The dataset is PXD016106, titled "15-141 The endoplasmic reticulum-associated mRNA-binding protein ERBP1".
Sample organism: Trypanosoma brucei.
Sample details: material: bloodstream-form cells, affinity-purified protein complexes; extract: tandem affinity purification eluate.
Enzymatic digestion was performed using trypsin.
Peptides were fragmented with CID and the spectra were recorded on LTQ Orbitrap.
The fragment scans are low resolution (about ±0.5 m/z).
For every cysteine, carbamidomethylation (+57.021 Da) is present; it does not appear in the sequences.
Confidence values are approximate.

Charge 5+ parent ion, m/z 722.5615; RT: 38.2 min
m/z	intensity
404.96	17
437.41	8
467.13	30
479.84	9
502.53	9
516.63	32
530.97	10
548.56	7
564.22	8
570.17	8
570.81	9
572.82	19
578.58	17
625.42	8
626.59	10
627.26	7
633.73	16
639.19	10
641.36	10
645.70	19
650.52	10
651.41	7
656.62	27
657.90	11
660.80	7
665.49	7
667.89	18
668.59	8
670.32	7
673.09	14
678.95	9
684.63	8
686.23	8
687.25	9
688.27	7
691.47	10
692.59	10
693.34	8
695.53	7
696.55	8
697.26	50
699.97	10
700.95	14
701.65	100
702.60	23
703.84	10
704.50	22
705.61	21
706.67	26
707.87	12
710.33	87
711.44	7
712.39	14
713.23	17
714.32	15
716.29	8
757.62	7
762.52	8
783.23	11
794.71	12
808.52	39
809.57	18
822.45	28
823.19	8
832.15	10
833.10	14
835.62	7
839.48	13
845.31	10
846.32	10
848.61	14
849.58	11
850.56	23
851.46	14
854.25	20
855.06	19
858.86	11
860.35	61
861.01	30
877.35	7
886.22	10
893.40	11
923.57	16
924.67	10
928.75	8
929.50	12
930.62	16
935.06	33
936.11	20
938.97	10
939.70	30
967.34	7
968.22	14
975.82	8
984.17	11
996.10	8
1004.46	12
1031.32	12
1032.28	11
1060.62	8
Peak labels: y4 (564.22) | y6 (808.52) | y7 (923.57) | y8 (1060.62) | y15^2 (938.97) | y21^3 (860.35) | b9^2 (516.63) | b17^2 (984.17) | y6 M+1 (809.57) | y7 M+1 (924.67)
Peptide matches:
#1 QRPVSVHQVPHTQHTPHPGWLEHDPM(+15.99)EIFR	99%
Mods: oxidation on M26
Matched intensity: 13%
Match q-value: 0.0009
Protein's organism: Trypanosoma brucei
Measured neutral mass: 3607.771 Da